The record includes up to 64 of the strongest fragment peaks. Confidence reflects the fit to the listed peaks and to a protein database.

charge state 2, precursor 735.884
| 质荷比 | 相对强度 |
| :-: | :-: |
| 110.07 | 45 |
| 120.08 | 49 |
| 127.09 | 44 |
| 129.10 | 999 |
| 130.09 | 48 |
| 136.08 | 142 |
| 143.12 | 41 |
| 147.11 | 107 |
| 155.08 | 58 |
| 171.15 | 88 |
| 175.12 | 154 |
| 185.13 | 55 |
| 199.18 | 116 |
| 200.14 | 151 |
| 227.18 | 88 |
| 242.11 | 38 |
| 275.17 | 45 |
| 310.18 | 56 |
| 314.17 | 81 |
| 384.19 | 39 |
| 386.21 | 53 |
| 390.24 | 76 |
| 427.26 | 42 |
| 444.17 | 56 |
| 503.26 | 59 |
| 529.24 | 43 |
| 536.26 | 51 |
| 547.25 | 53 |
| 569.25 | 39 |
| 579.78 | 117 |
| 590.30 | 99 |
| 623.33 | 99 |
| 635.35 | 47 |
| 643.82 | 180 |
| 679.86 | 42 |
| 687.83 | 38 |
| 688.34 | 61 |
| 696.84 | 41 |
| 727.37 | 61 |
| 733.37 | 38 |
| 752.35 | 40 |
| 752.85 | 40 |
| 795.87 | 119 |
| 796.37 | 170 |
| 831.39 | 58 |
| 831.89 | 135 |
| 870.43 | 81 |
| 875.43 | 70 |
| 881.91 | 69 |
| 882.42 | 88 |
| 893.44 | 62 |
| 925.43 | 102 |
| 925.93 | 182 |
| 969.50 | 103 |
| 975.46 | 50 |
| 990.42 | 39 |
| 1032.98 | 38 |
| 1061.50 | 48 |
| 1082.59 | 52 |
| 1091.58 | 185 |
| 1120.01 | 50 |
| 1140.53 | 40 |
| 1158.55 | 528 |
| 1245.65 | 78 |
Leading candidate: LAKPGEGLDSPMGAK
Conf.: very high, 99%
Modified residues: none; Chemical formula: C63H107N17O21S; From protein: SH3 and multiple ankyrin repeat domains protein 2 (SHANK2, Q9UPX8); Location: 1639-1653; Order taken from the database: L1-A2, G5-E6, G7-D9, P11-M12, G13-A14
Fragment annotation: 129.10: y1-H2O, 130.09: y1-NH3, 147.11: y1, 185.13: b2, 200.14: y2-H2O, 275.17: y3, 503.26: y5, 569.25: internal-PGEGLD, 579.78: y12(2+), 590.30: y6, 635.35: b7-H2O, 643.82: y13(2+), 727.37: precursor-NH3(2+), 875.43: y9, 1061.50: y11, 1140.53: y12-H2O, 1158.55: y12

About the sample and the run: Species listed for the study: Homo sapiens and Mus musculus. Proteins were proteolysed with trypsin. The instrument was Q Exactive.